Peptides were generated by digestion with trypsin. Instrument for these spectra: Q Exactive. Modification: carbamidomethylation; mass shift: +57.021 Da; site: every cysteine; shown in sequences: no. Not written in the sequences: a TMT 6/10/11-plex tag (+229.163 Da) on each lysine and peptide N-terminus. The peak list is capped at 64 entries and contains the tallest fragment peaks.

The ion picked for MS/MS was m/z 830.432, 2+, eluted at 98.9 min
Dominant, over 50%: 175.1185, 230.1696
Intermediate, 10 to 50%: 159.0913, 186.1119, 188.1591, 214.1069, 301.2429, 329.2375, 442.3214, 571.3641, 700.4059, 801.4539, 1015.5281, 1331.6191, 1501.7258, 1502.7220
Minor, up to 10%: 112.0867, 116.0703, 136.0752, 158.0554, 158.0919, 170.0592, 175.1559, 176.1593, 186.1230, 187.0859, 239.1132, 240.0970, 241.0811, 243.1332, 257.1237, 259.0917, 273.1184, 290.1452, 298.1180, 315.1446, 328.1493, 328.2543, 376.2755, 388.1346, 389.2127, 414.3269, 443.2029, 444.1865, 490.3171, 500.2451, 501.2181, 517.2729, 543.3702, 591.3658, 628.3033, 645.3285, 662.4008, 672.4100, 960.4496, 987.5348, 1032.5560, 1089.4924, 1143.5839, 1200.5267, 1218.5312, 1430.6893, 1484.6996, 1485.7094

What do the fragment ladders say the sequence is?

A neutral mass of 1658.849 Da follows from the precursor at m/z 830.432 with charge 2+.

y ladder from the C-terminus, baseline water + proton = 19.018:
y1 175.1185: +156.1007 = R
y2 290.1452: +115.0267 = D
y3 389.2127: +99.0675 = V
y4 517.2729: +128.0602 = Q
y5 645.3285: +128.0556 = Q
y7 960.4496: +315.1211 = a gap consistent with E + W
y8 1089.4924: +129.0428 = E
y9 1218.5312: +129.0388 = E
y10 1331.6191: +113.0879 = L/I
Remainder from the last y ion to MH+: 328.24 = V with the terminal +229.16

The b series is read from the N-terminus and starts from a proton (1.007):
b1 329.2375: +328.2302 = V with the terminal +229.16
b2 442.3214: +113.0839 = L/I
b3 571.3641: +129.0427 = E
b4 700.4059: +129.0418 = E
b6 1015.5281: +315.1222 = a gap consistent with E + W
b7 1143.5839: +128.0558 = Q

These singly charged ions give only part of the sequence: VLEE(315.1222 Da)QQVDR. Read L as L or I.

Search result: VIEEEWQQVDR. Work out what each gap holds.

Gap 315.1222 -> EW (315.122)
Its calculated mass is 1658.847 Da, and the precursor gives 1658.849.

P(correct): 99%
Interpreted peaks: 112.0867 imm. R-NH3, 158.0919 y1-NH3, 159.0913 imm. W, 175.1185 y1, 230.1696 cleaved tag, 241.0811 EE-H2O internal, 243.1332 IE internal, 257.1237 QQ internal, 259.0917 EE internal, 273.1184 y2-NH3, 290.1452 y2, 301.2429 a1, 315.1446 WQ internal, 329.2375 b1, 388.1346 EEE internal, 389.2127 y3, 414.3269 a2, 442.3214 b2, 443.2029 WQQ internal, 444.1865 EWQ internal, 500.2451 y4-NH3, 501.2181 IEEE internal, 517.2729 y4, 543.3702 a3, 571.3641 b3, 628.3033 y5-NH3, 645.3285 y5, 672.4100 a4, 700.4059 b4, 960.4496 y7, 987.5348 a6, 1015.5281 b6, 1089.4924 y8, 1143.5839 b7, 1200.5267 y9-H2O, 1218.5312 y9, 1331.6191 y10